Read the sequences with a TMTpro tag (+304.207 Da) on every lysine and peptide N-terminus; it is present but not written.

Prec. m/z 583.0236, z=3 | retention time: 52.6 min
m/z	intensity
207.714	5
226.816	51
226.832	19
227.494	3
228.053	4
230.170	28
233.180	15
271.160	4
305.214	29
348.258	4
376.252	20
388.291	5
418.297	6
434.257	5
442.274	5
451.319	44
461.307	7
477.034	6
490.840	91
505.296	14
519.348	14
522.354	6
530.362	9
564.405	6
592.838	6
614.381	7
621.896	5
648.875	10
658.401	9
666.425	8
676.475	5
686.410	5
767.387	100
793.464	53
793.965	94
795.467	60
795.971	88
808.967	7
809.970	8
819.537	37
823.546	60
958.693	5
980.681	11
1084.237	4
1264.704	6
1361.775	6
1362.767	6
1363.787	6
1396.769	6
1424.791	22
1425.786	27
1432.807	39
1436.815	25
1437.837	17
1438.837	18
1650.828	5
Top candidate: AEFDPKK (good, 85%)
PTMs: only the fixed ones | Formula: C62[13C]21H134N12[15N]6O21 | Theoretical neutral mass: 1746.0498 Da | Error: -0.4 ppm | Explained intensity: 29% | Cleavages seen: 4 of 6 | From protein: Trigger factor (tig, Q6MH01) | Position in protein: 130-136 | Organism: Bdellovibrio bacteriovorus | Neutral mass: 1746.049 Da | Residues whose order the peaks leave open: F3-D4, P5-K6
Annotation:
207.714	5	unassigned
226.816	51	unassigned
226.832	19	unassigned
227.494	3	unassigned
228.053	4	unassigned
230.170	28	unassigned
233.180	15	unassigned
271.160	4	unassigned
305.214	29	intact tag
348.258	4	a(1)
376.252	20	b(1)
388.291	5	unassigned
418.297	6	unassigned
434.257	5	unassigned
442.274	5	unassigned
451.319	44	y(1)
461.307	7	unassigned
477.034	6	unassigned
490.840	91	y(3)^2
505.296	14	b(2)
519.348	14	unassigned
522.354	6	unassigned
530.362	9	unassigned
564.405	6	unassigned
592.838	6	unassigned
614.381	7	unassigned
621.896	5	y(5)^2
648.875	10	b(6)^2
658.401	9	unassigned
666.425	8	unassigned
676.475	5	unassigned
686.410	5	y(6)^2
767.387	100	b(4)
793.464	53	unassigned
793.965	94	unassigned
795.467	60	unassigned
795.971	88	unassigned
808.967	7	unassigned
809.970	8	unassigned
819.537	37	unassigned
823.546	60	unassigned
958.693	5	unassigned
980.681	11	y(3)
1084.237	4	unassigned
1264.704	6	unassigned
1361.775	6	unassigned
1362.767	6	unassigned
1363.787	6	unassigned
1396.769	6	unassigned
1424.791	22	unassigned
1425.786	27	unassigned
1432.807	39	unassigned
1436.815	25	unassigned
1437.837	17	unassigned
1438.837	18	unassigned
1650.828	5	unassigned

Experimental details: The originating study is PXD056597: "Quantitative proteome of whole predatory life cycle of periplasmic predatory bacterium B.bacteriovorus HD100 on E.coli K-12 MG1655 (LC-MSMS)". The sample material stems from Bdellovibrio bacteriovorus HD100. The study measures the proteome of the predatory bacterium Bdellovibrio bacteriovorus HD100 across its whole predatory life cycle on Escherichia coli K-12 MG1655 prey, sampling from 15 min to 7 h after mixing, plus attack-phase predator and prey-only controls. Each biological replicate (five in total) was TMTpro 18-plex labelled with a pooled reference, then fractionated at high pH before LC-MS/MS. Recorded for this sample: strain: HD100 and K-12 MG1655; material: cell pellet; genotype: wild type; medium: Ca/HEPES buffer. Protease for the digest: trypsin. The measurements were made on Orbitrap Fusion Lumos.